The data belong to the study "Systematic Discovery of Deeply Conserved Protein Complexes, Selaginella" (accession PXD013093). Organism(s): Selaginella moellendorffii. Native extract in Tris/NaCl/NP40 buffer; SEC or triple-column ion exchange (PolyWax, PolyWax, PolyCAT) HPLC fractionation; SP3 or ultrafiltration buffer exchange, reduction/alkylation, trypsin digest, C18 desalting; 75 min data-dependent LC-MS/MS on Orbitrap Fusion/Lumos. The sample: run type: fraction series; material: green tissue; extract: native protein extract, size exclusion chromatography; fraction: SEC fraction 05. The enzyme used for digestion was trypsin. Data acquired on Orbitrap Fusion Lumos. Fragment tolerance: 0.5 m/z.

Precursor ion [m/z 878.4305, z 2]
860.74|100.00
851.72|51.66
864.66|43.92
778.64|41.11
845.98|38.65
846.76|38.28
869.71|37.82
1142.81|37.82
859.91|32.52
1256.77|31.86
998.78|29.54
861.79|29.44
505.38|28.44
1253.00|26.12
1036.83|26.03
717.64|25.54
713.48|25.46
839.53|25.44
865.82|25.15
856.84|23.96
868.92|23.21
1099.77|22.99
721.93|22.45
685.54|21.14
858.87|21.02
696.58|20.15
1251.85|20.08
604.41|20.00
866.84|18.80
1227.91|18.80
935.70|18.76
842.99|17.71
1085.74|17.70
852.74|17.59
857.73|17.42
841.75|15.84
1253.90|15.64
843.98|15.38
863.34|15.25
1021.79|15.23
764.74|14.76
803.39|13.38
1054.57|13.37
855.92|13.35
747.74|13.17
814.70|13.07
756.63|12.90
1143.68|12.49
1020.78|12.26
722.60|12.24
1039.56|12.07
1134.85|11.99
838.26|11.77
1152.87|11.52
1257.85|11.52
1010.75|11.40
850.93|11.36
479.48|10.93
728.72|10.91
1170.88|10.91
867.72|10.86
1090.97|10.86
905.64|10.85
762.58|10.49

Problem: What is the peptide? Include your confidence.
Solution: EFNLSETAFLVDQSR (prob. 99%)

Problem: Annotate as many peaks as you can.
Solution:
864.66 y7
869.71 p-H2O^2
505.38 y4
1253.00 y11
1036.83 y9
717.64 y6
865.82 y7 isotope
1251.85 b11
604.41 y5
935.70 y8
1253.90 y11 isotope
1039.56 b9
1134.85 b10-H2O
1152.87 b10

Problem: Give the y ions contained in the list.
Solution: y4, y5, y6, y7, y8, y9 and y11.

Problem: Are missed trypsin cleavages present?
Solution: It has none.

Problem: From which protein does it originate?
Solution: Uncharacterized protein (SELMODRAFT_143829, D8R5T6), residues 45 to 59 (other genes whose proteins hold it: 1).